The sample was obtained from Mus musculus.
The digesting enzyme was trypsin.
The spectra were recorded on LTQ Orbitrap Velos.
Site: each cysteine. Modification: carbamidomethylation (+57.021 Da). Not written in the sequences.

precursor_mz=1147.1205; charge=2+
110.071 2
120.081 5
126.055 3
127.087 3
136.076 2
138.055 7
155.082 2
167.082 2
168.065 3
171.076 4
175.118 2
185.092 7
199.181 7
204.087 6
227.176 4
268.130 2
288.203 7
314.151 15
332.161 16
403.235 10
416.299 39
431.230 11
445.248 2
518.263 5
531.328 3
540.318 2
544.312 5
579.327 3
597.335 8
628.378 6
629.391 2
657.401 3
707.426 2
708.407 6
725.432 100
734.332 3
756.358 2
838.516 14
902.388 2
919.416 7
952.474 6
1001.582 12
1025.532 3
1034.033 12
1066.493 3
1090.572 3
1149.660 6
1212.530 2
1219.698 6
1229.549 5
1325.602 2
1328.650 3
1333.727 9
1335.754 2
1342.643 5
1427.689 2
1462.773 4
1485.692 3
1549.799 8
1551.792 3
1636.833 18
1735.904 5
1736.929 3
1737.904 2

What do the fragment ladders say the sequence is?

The precursor at m/z 1147.1205, charge 2+, has a neutral mass of 2292.226 Da.

y ions read from the C-terminal end; the starting point is water plus a proton (19.018):
y(n) 416.299: +397.281 = an unread stretch
y(n) 531.328: +115.029 = D
y(n) 628.378: +97.050 = P
y(n) 725.432: +97.054 = P
y(n) 838.516: +113.084 = L/I
y(n) 1001.582: +163.066 = Y
y(n) 1219.698: +218.116 = possibly A + F
y(n) 1333.727: +114.029 = N
y(n) 1462.773: +129.046 = E
y(n) 1549.799: +87.026 = S
y(n) 1636.833: +87.034 = S
y(n) 1735.904: +99.071 = V
From the final y ion to the whole peptide (MH+): 557.33 = an unread stretch

From a start of one proton (1.007), the b ions read from the N-terminal end:
b2 227.176: +226.169 = a gap consistent with L/I + L/I
b(n) 657.401: +430.225 = an unread stretch

Joining the ladders at b 227.176 and y 1735.904: 331.16 = an unread stretch

Partial sequence: <226.169><331.16>VSSEN<218.116>YLPPD<397.281>. Each L may be isoleucine.

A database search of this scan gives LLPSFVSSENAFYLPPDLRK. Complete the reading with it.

LL accounts for the 226.169 gap (calc. 226.168).
PSF accounts for the 331.16 gap (calc. 331.153).
AF accounts for the 218.116 gap (calc. 218.106).
LRK accounts for the 397.281 gap (calc. 397.280).
The whole peptide comes to 2292.215 Da, against 2292.226 measured.

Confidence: 99%
Fragment assignments:
- 120.081: immonium F
- 136.076: immonium Y
- 167.082: internal PS-H2O
- 185.092: internal PS
- 199.181: a2
- 227.176: b2
- 314.151: internal PSF-H2O
- 332.161: internal PSF
- 416.299: y3
- 431.230: internal PSFV
- 445.248: internal LPSF
- 518.263: internal PSFVS
- 531.328: y4
- 540.318: b5-H2O
- 579.327: internal PPDLR
- 628.378: y5
- 657.401: b6
- 707.426: y6-H2O
- 708.407: y6-NH3
- 725.432: y6
- 838.516: y7
- 1001.582: y8
- 1034.033: y18++
- 1090.572: y19++
- 1219.698: y10
- 1333.727: y11
- 1462.773: y12
- 1549.799: y13
- 1551.792: b14-NH3
- 1636.833: y14
- 1735.904: y15